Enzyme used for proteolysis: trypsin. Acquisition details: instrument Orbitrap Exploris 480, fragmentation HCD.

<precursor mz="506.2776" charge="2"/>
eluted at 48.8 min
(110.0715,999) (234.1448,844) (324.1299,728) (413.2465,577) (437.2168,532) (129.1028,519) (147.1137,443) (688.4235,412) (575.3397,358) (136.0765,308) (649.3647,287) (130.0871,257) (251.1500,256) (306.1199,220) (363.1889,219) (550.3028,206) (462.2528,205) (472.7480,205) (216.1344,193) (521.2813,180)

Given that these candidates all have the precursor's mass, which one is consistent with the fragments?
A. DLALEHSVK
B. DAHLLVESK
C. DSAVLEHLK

DAHLLVESK, labeled B. For the b and y ions, the match counts are 2 for A, 11 for B and 1 for C.

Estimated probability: 99%
Peaks accounted for:
  110.0715 H immonium
  234.1448 y2
  324.1299 b3
  413.2465 y7^2
  437.2168 b4
  129.1028 y1-H2O
  147.1137 y1
  688.4235 y6
  575.3397 y5
  649.3647 b6
  130.0871 y1-NH3
  251.1500 int HL
  306.1199 b3-H2O
  363.1889 y3
  550.3028 b5
  462.2528 y4
  216.1344 y2-H2O